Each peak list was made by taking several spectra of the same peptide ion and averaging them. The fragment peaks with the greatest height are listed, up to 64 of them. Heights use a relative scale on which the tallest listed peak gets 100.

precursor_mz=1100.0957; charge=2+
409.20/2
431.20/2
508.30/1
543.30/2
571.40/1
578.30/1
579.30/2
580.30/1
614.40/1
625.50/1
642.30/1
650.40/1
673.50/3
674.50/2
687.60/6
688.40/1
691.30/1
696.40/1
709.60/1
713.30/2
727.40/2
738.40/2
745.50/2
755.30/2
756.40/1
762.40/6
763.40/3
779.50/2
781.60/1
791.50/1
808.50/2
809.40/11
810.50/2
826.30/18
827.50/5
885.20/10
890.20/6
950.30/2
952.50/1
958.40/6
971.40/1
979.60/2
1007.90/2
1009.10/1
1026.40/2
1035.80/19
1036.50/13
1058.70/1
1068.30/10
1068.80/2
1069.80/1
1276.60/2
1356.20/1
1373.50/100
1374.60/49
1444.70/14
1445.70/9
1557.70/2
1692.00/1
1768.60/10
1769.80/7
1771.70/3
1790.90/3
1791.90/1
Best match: AIVM[+15.9949]PNLAPPVTTVEAAVAYR (99%)
Matched intensity: 68%
Bond coverage: 6 of 20
Protein match: Dihydroorotase (pyrC, P05020)
Location: 40-60
Protein's organism: Escherichia coli
Residues the ladder does not order: A1-V3, P5-N6, P9-V18, A19-R21
Annotated peaks:
y13++ 687.60
a7 727.40
b7 755.30
b7 M+1 756.40
y7-NH3 762.40
y7-NH3 M+1 763.40
b8-NH3 809.40
b8-NH3 M+1 810.50
b8 826.30
y17++ 885.20
y18++ 958.40
y13 1373.50
y13 M+1 1374.60
y14 1444.70
y14 M+1 1445.70
y15 1557.70
y17 1768.60
b18 1790.90
b18 M+1 1791.90

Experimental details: The sample was sourced from Escherichia coli. Fragmentation method: CID. Expect fragment mass errors of up to 0.5 m/z.